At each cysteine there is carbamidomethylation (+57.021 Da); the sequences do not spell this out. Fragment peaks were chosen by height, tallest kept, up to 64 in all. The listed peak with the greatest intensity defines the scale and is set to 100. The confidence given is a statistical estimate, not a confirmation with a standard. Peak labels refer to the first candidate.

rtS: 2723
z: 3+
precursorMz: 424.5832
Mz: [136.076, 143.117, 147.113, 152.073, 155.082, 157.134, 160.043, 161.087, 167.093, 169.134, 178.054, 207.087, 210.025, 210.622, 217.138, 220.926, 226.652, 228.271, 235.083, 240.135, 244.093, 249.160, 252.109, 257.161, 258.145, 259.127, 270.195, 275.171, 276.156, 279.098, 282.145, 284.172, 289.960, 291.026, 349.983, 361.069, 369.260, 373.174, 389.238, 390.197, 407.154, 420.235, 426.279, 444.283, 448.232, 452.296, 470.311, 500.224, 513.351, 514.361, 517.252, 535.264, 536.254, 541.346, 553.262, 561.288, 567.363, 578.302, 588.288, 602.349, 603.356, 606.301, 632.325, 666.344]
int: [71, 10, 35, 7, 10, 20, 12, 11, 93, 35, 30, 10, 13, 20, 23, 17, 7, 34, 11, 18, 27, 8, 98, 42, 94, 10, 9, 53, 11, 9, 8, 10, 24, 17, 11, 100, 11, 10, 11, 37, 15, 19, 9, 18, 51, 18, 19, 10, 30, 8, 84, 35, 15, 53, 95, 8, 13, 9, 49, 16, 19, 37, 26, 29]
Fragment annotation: [(147.11, "y1 +K"), (276.16, "y2 +E"), (389.24, "y3 +I"), (632.33, "y5 +NE"), (270.20, "b2 +RL"), (369.26, "b3 +V"), (470.31, "b4 +T"), (541.35, "b5 +A"), (258.15, "y2-H2O"), (259.13, "y2-NH3"), (452.30, "b4-H2O"), (226.65, "b4-H2O++"), (513.35, "a5")]
First choice: RLVTAVNEIEK (99%)
Elemental formula: C55H98N16O18
Calculated mass: 1270.7245 Da
Precursor mass error: +2.6 ppm
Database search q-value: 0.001
From protein: arginine kinase (DBV15_03098, A0A4S2KIB9)
Residues: 244-254
Order not shown by the fragments: R1-L2, N7-E8

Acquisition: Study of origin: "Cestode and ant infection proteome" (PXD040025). The material is from Temnothorax nylanderi. The study asks how the cestode Anomotaenia brevis changes its ant intermediate host Temnothorax nylanderi, which lives longer and changes behaviour and colour when infected. Haemolymph proteomes of infected ants and uninfected ants were compared to find parasite-secreted proteins and shifts in host proteins. Proteolysis: trypsin. Instrument = Q Exactive HF; fragmentation = HCD.